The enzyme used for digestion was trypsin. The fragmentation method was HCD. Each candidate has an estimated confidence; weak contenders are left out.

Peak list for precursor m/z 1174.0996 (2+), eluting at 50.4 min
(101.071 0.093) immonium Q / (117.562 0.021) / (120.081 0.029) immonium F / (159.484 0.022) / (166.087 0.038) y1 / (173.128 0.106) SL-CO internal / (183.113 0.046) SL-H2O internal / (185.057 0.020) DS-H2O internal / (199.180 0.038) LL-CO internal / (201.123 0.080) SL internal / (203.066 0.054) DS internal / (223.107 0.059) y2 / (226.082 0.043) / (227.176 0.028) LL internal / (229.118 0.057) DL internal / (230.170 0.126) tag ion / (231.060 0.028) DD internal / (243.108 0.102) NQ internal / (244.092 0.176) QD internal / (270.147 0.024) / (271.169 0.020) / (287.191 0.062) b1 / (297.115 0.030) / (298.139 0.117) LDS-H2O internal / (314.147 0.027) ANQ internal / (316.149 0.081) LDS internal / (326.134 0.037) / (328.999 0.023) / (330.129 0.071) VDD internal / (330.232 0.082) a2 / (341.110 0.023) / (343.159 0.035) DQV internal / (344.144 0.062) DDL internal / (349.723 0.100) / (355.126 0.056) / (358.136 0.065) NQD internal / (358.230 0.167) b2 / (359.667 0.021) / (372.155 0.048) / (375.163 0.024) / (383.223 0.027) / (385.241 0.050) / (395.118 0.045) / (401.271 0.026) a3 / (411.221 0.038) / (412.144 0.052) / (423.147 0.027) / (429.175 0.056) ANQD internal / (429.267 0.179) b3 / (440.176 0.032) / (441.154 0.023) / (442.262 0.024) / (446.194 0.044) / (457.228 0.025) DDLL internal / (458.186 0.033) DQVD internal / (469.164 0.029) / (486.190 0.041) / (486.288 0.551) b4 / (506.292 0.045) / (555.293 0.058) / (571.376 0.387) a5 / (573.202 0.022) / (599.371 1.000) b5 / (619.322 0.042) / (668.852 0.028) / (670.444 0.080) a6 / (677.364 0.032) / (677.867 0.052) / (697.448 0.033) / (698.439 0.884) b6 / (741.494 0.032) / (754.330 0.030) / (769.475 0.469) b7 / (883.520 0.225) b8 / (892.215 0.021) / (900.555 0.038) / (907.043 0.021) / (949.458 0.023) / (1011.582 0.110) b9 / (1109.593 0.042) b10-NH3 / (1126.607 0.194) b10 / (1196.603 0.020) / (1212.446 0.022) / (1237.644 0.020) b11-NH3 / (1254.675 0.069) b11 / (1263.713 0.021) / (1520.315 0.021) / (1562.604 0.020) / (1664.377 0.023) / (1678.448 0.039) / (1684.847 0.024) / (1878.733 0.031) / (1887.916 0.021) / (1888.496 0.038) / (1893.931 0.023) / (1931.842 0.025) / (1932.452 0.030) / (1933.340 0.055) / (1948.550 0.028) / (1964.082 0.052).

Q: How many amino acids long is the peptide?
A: Length: 21 residues.

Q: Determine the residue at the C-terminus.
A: Phenylalanine, written F.

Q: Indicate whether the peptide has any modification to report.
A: Yes, report a TMT 6/10/11-plex tag on the N-terminus.

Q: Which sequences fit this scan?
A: [TMT6plex]-GAAGIVANQDQVDDLLDSLGF, 90%

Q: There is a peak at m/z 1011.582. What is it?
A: Peak at m/z 1011.582, assigned b9: the first 9 residues (GAAGIVANQ), charge 1+.

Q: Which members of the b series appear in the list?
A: b1, b2, b3, b4, b5, b6, b7, b8, b9, b10 and b11.

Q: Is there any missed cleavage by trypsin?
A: No missed cleavages.